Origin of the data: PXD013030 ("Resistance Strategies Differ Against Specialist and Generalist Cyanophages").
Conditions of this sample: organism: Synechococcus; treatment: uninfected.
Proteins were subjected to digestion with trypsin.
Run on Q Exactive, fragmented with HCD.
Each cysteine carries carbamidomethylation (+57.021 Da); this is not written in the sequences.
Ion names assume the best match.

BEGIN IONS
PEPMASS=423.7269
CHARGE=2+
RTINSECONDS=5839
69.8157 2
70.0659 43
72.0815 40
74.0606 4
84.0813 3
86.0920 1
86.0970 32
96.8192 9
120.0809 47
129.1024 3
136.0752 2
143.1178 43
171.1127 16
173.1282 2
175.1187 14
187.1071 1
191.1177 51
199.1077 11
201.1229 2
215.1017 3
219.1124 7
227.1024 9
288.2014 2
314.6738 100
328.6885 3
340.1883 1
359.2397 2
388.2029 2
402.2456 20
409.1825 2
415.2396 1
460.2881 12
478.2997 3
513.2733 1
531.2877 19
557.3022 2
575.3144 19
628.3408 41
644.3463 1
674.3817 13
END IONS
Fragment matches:
70.0659: immonium P
86.0970: immonium L/I
120.0809: immonium F
175.1187: y(1)
191.1177: a(2)
199.1077: int. PE-CO
219.1124: b(2)
227.1024: int. PE
314.6738: y(5)²⁺
340.1883: int. PEL
402.2456: y(3)
513.2733: y(4)-H2O
531.2877: y(4)
628.3408: y(5)
Possible peptides:
1. AFPELNR, 98%
Modifications: none; Calculated mass: 845.4396 Da; Error: -0.4 ppm; Matched intensity: 67%; Measured neutral mass: 845.439 Da; Stretches of unproven order: A1-F2, L5-N6
Probable second peptide in the scan: GLVDTALR [z=2] - b(2) 171.1127, y(2) 288.2014, y(3) 359.2397, y(4) 460.2881, y(5) 575.3144, y(6) 674.3817